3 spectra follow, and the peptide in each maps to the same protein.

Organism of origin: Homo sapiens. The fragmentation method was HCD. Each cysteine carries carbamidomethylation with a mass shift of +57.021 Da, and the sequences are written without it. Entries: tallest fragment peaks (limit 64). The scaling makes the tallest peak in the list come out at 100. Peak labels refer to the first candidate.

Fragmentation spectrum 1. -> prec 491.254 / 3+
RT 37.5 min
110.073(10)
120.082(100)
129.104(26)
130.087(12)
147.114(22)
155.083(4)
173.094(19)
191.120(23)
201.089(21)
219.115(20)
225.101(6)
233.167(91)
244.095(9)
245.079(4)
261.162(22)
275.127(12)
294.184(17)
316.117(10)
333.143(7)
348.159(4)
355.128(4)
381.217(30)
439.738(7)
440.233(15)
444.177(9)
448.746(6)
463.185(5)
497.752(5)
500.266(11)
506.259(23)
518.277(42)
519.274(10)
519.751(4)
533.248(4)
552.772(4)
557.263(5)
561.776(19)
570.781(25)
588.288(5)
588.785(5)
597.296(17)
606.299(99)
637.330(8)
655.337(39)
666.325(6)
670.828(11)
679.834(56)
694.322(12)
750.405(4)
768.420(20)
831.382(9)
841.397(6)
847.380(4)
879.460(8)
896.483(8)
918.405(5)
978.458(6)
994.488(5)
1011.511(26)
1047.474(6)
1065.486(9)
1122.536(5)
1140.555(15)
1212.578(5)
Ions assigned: 110.073 Imm-H, 120.082 Imm-F, 129.104 y1-H2O, 130.087 y1-NH3, 147.114 y1, 173.094 internal AE-CO, 191.120 internal FA-CO, 201.089 internal AE, 219.115 internal FA, 225.101 internal HS, 233.167 a2, 244.095 internal DQ, 245.079 internal ED, 261.162 b2, 275.127 internal HH, 294.184 y2, 316.117 internal AED, 348.159 internal FAE, 381.217 y3, 439.738 y7-H2O++, 440.233 y7-NH3++, 444.177 internal AEDQ, 448.746 y7++, 463.185 internal FAED, 500.266 y4-H2O, 506.259 y8++, 518.277 y4, 561.776 y9-H2O++, 570.781 y9++, 597.296 y10-H2O++, 606.299 y10++, 637.330 y5-H2O, 655.337 y5, 670.828 y11-H2O++, 679.834 y11++, 750.405 y6-H2O, 768.420 y6, 879.460 y7-NH3, 896.483 y7, 994.488 y8-NH3, 1011.511 y8, 1122.536 y9-H2O, 1140.555 y9
Suggested sequence: IFAEDQLHHSFK [very high, 99%]

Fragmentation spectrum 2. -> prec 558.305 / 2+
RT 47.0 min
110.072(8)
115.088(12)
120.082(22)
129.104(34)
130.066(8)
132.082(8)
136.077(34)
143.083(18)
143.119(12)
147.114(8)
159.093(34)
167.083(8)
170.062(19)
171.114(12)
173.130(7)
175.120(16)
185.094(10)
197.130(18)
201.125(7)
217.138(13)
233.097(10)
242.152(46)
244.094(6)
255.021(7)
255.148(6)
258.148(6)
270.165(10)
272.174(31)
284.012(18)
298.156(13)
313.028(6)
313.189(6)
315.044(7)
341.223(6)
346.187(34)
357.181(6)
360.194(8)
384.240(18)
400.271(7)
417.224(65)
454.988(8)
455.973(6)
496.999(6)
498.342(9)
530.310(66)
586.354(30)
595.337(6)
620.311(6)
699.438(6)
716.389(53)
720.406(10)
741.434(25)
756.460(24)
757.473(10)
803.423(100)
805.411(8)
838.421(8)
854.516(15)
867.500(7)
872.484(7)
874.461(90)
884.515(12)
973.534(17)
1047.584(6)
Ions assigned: 115.088 a2, 143.083 b2, 143.119 internal AV-CO, 159.093 Imm-W, 171.114 internal AV, 175.120 y1, 242.152 b3, 258.148 internal VAS, 313.189 b4, 346.187 y4, 417.224 y5, 530.310 y6, 716.389 y7, 803.423 y8, 874.461 y9, 973.534 y10
Suggested sequence: AAVASWLAGGGR [very high, 99%]

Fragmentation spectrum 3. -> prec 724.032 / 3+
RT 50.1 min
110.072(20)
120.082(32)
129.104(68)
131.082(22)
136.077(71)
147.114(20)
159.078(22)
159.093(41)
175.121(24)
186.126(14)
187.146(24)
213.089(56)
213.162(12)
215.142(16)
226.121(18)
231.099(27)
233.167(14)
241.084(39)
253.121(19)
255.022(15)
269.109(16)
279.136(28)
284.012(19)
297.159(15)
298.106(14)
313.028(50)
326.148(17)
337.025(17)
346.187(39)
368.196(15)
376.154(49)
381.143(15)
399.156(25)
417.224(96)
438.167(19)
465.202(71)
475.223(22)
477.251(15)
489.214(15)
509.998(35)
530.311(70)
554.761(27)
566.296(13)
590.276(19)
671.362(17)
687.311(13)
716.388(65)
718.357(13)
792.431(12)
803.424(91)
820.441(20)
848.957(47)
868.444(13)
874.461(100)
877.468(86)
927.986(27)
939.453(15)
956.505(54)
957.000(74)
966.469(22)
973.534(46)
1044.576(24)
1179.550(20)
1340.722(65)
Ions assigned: 131.082 internal GT-CO, 159.078 internal GT, 159.093 Imm-W, 175.121 y1, 186.126 internal GK, 226.121 internal PQ, 231.099 a2, 241.084 b2-H2O, 297.159 internal PQA, 298.106 b3-H2O, 346.187 y4, 368.196 internal PQAA, 399.156 b4-H2O, 417.224 y5, 530.311 y6, 554.761 b13-H2O++, 590.276 b14-H2O++, 716.388 y7, 718.357 parent-NH3+++, 803.424 y8, 820.441 y18++, 848.957 y19++, 868.444 b19-H2O++, 874.461 y9, 877.468 y20++, 927.986 y21++, 956.505 y22++, 957.000 y22++ M+1, 973.534 y10, 1044.576 y11, 1179.550 b14-H2O, 1340.722 y14
Suggested sequence: EEGTGGGGGKPQAAVASWLAGGGR [very high, 99%]

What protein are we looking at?
Glucoside xylosyltransferase 1 (GXYLT1, Q4G148).

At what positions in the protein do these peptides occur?
EEGTGGGGGKPQAAVASWLAGGGR (31-54), AAVASWLAGGGR (43-54), IFAEDQLHHSFK (149-160).

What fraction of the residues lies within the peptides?
36 of 440 residues (8%).